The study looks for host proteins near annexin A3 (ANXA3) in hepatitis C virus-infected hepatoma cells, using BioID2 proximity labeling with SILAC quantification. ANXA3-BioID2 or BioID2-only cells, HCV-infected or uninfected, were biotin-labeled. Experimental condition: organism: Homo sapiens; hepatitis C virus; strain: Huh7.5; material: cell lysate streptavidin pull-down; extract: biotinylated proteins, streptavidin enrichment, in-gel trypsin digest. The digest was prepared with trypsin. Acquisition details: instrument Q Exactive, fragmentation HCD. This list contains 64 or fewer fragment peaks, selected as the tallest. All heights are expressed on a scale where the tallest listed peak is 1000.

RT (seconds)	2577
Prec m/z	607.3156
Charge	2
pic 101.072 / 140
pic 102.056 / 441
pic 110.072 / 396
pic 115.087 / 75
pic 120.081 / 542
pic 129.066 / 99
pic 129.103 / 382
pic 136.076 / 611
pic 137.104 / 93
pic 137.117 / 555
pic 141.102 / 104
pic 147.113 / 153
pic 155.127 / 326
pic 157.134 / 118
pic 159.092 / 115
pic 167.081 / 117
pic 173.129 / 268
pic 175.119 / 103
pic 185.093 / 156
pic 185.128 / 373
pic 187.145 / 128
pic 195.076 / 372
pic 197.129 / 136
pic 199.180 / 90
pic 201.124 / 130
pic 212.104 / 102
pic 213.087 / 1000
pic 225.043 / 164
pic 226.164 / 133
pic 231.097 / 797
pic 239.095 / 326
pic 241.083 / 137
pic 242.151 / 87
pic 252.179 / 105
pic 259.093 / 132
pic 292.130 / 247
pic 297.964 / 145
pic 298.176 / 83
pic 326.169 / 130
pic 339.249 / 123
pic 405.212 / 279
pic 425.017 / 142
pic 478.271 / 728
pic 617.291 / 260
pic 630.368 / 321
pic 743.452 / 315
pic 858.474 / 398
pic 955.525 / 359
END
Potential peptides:
#1 EEPDIYQIAK[Label:13C(6)15N(2)] (0.99)
Formula: C48[13C]6H84N10[15N]2O19; Share of listed intensity explained: 49%; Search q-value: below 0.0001; Stretches of unproven order: Y6-Q7
Peak assignments:
m/z 101.072: imm. Q
m/z 102.056: a1+
m/z 136.076: imm. Y
m/z 137.117: y1-H2O+
m/z 155.127: y1+
m/z 226.164: y2+
m/z 231.097: a2+
m/z 241.083: b2-H2O+
m/z 259.093: b2+
m/z 326.169: int(PDI)
m/z 339.249: y3+
m/z 405.212: int(IYQ)
m/z 478.271: y8++
m/z 617.291: int(PDIYQ)
m/z 630.368: y5+
m/z 743.452: y6+
m/z 858.474: y7+
m/z 955.525: y8+